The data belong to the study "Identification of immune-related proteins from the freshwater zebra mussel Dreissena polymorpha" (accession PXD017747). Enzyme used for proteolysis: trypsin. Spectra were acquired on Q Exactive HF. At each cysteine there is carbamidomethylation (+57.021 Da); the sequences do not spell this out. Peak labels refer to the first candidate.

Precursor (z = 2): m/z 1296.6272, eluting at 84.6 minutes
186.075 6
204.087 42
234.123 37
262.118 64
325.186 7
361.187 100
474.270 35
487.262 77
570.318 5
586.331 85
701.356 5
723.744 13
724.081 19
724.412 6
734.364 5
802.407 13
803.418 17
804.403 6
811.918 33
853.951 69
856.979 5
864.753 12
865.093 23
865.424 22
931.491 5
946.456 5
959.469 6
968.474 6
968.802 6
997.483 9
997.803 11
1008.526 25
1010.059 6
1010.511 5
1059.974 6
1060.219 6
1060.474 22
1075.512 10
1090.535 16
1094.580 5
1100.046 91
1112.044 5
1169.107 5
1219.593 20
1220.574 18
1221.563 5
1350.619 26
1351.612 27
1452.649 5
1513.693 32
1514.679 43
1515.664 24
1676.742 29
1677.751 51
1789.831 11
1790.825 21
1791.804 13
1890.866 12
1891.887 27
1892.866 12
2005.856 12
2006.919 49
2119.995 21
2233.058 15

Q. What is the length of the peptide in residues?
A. 21 amino acid residues.

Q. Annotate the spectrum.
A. y4 487.262 | y5 586.331 | y6 701.356 | y7 802.407 | y9 1090.535 | y10 1219.593 | y11 1350.619 | y12 1513.693 | y13 1676.742 | y14 1789.831 | y15 1890.866 | b2 262.118 | b3 361.187 | b4 474.270 | b7 803.418 | b14 1790.825 | b15 1891.887 | b15^2+ 946.456 | b16 2006.919 | b5-NH3 570.318 | a2 234.123 | y11 isotope 1351.612 | y13 isotope 1677.751

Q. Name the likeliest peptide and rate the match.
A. NFVLLDTLYYMECKTDVPNTR
Estimated confidence: near certain, 99%
Alternative assignments: none found

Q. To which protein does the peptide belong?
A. Sushi domain-containing protein (DPMN_097607, A0A9D4R5W0), residues 132 to 152.